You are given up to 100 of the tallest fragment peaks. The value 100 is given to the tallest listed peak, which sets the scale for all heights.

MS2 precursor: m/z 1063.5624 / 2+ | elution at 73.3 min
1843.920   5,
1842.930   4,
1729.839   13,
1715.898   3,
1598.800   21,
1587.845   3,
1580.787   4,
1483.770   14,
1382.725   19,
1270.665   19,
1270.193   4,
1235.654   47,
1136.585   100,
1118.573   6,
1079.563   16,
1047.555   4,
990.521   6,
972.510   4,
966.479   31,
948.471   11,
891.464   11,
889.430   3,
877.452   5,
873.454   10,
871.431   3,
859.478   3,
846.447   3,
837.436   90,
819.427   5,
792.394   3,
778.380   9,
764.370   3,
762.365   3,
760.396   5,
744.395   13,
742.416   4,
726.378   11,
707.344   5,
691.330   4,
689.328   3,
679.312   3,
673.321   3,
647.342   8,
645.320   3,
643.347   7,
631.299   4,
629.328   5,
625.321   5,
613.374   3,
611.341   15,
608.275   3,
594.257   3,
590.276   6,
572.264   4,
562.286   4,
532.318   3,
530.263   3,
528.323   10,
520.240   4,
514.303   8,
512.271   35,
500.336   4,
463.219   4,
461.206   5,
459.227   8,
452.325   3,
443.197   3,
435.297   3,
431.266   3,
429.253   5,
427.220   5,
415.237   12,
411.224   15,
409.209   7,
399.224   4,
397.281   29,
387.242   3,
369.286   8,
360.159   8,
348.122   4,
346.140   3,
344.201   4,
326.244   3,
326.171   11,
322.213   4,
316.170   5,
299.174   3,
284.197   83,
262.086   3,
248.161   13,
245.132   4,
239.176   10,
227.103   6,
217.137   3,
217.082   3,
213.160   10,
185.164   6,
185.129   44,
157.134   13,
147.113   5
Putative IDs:
1. ALVLMDTFVGLEPEVTYTK (0.99)
Modified residues: none; Chemical formula: C98H156N20O30S; Calculated mass: 2125.1017 Da; Precursor mass error: +4.0 ppm; From protein: Alpha/beta fold hydrolase (GPY51_15390, A0A6L9JR79); Protein's organism: Photorhabdus laumondii; Precursor neutral mass: 2125.110 Da; Order not shown by the fragments: A1-L2, P13-E14
Peak identities:
147.11: y1
248.16: y2
411.22: y3
512.27: y4
611.34: y5
837.44: y7
966.48: y8
1079.56: y9
1136.59: y10
1235.65: y11
1382.73: y12
1483.77: y13
1598.80: y14
1729.84: y15
1842.93: y16
185.13: b2
284.20: b3
397.28: b4
528.32: b5
643.35: b6
744.40: b7
891.46: b8
1047.56: b10
1715.90: b16
819.43: y7-H2O
948.47: y8-H2O
1118.57: y10-H2O
1580.79: y14-H2O
873.45: b8-H2O
157.13: a2
369.29: a4
185.16: int. LV-CO
213.16: int. LV
217.08: int. DT
217.14: int. LM-CO
227.10: int. EP
245.13: int. LM
326.17: int. PEV
326.24: int. LVL
344.20: int. VLM
348.12: int. MDT
360.16: int. LMD
399.22: int. VGLE
427.22: int. PEVT
459.23: int. VLMD
461.21: int. LMDT
463.22: int. DTFV
590.28: int. PEVTY
691.33: int. PEVTYT
1843.92: y16 isotope

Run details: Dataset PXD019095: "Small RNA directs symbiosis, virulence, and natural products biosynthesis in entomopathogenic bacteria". Taxonomy: Photorhabdus laumondii. The proteins had been digested by trypsin. The measurements were made on Q Exactive.